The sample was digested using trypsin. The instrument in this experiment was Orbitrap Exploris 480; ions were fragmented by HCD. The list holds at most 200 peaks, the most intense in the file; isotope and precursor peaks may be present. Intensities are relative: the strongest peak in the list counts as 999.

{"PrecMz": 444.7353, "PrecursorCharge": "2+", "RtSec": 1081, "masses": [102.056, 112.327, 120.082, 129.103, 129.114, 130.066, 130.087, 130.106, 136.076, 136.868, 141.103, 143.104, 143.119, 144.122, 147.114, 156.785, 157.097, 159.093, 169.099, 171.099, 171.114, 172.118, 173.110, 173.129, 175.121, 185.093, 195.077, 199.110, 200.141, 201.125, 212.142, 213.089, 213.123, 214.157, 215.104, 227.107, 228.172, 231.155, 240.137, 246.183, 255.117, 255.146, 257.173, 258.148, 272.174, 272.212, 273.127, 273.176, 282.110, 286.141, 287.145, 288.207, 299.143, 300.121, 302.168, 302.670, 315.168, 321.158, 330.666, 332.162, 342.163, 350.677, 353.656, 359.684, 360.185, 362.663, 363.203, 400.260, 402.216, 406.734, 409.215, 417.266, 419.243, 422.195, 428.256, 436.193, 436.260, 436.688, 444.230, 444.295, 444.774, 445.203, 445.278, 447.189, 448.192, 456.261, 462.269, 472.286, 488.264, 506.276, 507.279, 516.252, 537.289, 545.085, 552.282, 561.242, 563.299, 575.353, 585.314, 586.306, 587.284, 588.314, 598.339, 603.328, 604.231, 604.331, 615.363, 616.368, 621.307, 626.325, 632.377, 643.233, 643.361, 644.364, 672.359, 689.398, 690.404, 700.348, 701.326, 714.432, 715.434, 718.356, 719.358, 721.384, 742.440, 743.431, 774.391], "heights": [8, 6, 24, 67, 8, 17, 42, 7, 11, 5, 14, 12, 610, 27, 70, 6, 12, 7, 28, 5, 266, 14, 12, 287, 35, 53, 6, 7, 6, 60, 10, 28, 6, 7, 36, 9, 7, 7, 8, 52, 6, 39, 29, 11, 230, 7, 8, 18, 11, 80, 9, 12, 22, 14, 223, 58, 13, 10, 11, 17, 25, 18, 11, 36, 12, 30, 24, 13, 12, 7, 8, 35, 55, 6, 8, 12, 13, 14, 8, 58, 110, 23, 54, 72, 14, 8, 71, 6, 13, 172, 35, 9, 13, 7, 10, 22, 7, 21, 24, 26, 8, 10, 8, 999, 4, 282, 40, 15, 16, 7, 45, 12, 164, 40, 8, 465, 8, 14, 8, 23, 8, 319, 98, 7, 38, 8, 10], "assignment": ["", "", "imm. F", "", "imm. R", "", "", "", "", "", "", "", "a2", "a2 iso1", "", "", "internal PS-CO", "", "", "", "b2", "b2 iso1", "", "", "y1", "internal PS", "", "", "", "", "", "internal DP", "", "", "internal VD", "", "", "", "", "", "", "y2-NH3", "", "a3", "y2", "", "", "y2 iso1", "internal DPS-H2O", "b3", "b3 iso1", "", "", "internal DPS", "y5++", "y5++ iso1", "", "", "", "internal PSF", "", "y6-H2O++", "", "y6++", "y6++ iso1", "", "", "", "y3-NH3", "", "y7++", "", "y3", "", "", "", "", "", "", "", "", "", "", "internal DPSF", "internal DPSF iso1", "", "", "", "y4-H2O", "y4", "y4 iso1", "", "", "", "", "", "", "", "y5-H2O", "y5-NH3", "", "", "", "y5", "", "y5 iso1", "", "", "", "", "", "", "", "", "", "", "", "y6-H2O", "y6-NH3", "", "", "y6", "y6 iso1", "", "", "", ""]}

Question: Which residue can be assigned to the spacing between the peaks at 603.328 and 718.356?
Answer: Gap 115.028: aspartate (D), residue mass 115.027.

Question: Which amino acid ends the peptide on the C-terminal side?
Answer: Arginine, R.

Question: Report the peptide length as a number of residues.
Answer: Number of residues: 8.

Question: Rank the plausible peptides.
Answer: AVDPSFPR (99%)

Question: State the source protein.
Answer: Aconitase (SAMN02745219_01632, A0A1M6G4Z4, Desulfofundulus thermosubterraneus), residues 506 to 513.